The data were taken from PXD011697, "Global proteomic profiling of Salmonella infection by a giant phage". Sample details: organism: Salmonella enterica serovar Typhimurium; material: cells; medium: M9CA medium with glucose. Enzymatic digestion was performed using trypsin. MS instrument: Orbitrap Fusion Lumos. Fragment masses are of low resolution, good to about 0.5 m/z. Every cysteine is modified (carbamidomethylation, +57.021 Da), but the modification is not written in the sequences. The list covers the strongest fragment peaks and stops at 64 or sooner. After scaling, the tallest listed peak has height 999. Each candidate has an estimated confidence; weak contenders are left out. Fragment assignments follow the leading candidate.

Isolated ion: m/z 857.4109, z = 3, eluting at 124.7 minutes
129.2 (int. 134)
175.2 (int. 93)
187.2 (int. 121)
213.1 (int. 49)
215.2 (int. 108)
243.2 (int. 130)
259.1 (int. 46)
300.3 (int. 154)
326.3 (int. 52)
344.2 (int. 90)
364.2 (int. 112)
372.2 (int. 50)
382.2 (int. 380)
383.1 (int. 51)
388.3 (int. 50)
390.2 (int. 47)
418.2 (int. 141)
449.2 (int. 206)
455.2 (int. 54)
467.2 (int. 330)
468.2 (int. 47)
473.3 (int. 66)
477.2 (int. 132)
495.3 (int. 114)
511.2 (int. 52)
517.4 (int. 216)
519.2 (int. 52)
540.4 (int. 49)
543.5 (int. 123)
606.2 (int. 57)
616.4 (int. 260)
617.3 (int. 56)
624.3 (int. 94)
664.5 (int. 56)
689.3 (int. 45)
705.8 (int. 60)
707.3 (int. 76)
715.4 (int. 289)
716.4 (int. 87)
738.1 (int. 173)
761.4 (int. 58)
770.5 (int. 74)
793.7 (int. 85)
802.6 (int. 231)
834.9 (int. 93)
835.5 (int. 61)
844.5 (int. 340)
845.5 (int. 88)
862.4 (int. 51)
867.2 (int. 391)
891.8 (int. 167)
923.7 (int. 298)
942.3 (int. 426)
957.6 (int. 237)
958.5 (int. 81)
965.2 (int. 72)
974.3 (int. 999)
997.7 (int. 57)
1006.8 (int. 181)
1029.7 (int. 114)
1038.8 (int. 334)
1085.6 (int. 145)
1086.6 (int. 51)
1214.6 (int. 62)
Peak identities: nothing assigned
Peptide candidates: no reliable match
Neutral mass: 2569.211 Da